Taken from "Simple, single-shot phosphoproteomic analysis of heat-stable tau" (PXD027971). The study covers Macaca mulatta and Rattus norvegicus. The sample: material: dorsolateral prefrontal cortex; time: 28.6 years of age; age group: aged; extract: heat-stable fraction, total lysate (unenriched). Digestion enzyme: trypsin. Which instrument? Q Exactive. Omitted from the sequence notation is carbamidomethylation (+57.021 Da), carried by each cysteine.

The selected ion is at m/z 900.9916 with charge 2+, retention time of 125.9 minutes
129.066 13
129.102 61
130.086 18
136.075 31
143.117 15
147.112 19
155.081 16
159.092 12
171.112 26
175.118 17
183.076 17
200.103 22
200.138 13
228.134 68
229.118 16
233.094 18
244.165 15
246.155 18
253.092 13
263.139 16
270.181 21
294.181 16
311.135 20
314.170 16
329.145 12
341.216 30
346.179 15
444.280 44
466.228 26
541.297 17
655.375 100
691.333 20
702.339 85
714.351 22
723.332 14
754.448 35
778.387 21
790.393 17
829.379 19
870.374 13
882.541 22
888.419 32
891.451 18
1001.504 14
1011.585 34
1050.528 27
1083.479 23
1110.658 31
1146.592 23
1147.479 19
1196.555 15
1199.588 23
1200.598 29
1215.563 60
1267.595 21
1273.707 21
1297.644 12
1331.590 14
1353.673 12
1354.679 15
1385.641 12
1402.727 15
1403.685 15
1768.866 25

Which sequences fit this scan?
GLVEEYVEKVPNPSLK
Reliability: confident

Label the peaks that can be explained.
129.10	y1-H2O
130.09	y1-NH3
136.08	immonium Y
143.12	a2
147.11	y1
171.11	b2
270.18	b3
444.28	y4
541.30	y5-NH3
655.38	y6
691.33	b6
754.45	y7
790.39	b7
882.54	y8
1011.59	y9
1110.66	y10
1146.59	b10
1273.71	y11
Apparently also in the isolation window: EAQSPSPPHPVSMGPPTLWPETEAR [z=3] - y1 175.12, y2 246.16, b3 329.15, y6 702.34, y7 888.42, y8 1001.50, y12 1353.67